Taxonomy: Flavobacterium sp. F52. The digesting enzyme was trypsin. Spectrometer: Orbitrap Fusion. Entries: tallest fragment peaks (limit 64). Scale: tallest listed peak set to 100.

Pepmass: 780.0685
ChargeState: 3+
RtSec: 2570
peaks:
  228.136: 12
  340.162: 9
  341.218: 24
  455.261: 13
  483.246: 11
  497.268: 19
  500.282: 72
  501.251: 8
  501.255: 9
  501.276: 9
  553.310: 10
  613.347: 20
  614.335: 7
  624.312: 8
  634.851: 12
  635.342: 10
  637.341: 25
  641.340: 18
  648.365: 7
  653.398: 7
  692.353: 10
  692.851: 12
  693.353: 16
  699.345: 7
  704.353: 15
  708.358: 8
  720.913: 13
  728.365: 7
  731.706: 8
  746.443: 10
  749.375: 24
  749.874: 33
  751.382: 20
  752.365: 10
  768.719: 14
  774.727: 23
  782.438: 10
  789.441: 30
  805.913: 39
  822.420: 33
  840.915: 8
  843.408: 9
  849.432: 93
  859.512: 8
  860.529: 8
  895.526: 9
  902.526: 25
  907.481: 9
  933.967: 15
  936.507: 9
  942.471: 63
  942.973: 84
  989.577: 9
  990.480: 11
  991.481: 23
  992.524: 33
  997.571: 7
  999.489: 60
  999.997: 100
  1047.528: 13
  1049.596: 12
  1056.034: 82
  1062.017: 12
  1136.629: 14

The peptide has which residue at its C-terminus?
Arginine [R].

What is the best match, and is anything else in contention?
NILNWSLNDYLGLANHPEVR, probability 99%

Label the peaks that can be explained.
- 500.28: y4
- 637.34: y5
- 751.38: y6
- 822.42: y7
- 992.52: y9
- 553.31: y10++
- 692.35: y12++
- 749.38: y13++
- 805.91: y14++
- 849.43: y15++
- 942.47: y16++
- 999.49: y17++
- 1056.03: y18++
- 228.14: b2
- 341.22: b3
- 455.26: b4
- 641.34: b5
- 728.37: b6
- 840.92: y15-NH3++
- 933.97: y16-NH3++
- 990.48: y17-H2O++
- 1047.53: y18-NH3++
- 624.31: b5-NH3
- 613.35: a5
- 692.85: y12++ M+1
- 693.35: y12++ M+2
- 749.87: y13++ M+1
- 942.97: y16++ M+1
- 1000.00: y17++ M+1

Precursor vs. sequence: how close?
The calculated m/z is 780.0695, so the error is -1.2 ppm.

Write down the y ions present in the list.
y4, y5, y6, y7, y9, y10, y12, y13, y14, y15, y16, y17 and y18.